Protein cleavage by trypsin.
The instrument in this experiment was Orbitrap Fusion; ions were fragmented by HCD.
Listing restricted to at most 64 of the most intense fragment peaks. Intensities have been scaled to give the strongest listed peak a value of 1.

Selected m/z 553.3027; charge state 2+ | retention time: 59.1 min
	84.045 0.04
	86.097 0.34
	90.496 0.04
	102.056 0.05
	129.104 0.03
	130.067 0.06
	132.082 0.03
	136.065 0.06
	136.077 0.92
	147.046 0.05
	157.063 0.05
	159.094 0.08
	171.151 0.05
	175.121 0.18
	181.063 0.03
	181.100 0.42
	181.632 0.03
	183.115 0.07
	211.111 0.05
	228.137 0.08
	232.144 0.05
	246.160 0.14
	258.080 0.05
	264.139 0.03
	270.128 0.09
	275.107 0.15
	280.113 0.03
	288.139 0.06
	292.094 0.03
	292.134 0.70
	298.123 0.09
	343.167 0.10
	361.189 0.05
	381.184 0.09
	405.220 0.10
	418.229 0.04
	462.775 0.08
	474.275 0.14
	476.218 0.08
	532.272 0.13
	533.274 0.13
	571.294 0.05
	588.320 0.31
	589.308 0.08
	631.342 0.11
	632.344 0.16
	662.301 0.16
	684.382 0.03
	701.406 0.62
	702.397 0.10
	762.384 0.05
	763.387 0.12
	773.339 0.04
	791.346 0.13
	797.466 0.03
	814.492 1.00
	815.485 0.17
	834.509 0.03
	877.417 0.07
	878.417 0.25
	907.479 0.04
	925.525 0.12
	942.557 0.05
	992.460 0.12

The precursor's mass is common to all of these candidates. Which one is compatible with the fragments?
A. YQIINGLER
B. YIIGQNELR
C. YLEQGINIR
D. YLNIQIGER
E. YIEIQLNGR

A: YQIINGLER. Matched b and y ions by option: 7 for A, 1 for B, 1 for C, 4 for D and 2 for E.

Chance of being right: 99%
Matched peaks: 84.05 -> Imm-E-H2O | 86.10 -> Imm-L/I | 102.06 -> Imm-E | 136.08 -> Imm-Y | 175.12 -> y1 | 228.14 -> int IN | 264.14 -> a2 | 275.11 -> b2-NH3 | 292.13 -> b2 | 405.22 -> b3 | 462.78 -> y8-H2O(2+) | 474.28 -> y4 | 571.29 -> y5-NH3 | 588.32 -> y5 | 684.38 -> y6-NH3 | 701.41 -> y6 | 797.47 -> y7-NH3 | 814.49 -> y7 | 925.53 -> y8-NH3 | 942.56 -> y8